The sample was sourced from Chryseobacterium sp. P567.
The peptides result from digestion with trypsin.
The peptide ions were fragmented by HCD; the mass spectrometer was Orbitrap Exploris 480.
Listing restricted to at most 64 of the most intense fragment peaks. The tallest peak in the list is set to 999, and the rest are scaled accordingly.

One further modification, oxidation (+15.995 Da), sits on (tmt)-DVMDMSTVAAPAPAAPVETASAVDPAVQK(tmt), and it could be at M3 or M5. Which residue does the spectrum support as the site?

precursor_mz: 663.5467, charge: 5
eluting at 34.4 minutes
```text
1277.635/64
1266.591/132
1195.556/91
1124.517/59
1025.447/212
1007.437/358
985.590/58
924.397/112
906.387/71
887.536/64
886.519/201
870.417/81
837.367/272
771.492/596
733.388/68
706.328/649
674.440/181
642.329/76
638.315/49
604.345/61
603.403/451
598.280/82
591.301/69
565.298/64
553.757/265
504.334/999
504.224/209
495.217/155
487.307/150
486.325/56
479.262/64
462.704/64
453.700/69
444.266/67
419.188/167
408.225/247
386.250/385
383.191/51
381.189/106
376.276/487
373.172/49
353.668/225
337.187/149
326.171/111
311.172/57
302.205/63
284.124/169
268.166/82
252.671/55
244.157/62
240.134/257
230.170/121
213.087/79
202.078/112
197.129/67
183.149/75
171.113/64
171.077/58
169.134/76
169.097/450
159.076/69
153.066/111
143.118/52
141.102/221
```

Modified at M3: (tmt)-DVM(ox)DMSTVAAPAPAAPVETASAVDPAVQK(tmt). M3 fits b3 at 591.301 and b4 at 706.328; the alternative, M5, fails to.

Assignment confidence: secure
Fragment annotation: internal-AP-CO 141.102; internal-VA-CO 143.118; internal-AS 159.076; internal-AP 169.097; internal-PV-CO 169.134; internal-VA 171.113; internal-PV 197.129; internal-DP 213.087; whole tag 230.170; internal-AAP 240.134; y2-NH3++ 244.157; y2++ 252.671; internal-APV 268.166; internal-DPA 284.124; y3++ 302.205; internal-AAPA 311.172; internal-PVE 326.171; internal-APAP 337.187; internal-SAVD 373.172; y1 376.276; internal-AVDP 383.191; y5++ 386.250; internal-PAPAA 408.225; b2 444.266; y2-H2O 486.325; y2-NH3 487.307; y2 504.334; internal-PAAPVE 565.298; b3 591.301; y3 603.403; b4-CH4SO 642.329; y4 674.440; b4 706.328; y5 771.492; b5 837.367; y6 886.519; b6-H2O 906.387; b6 924.397; y7 985.590; b7-H2O 1007.437; b7 1025.447; b8 1124.517; b9 1195.556; b10 1266.591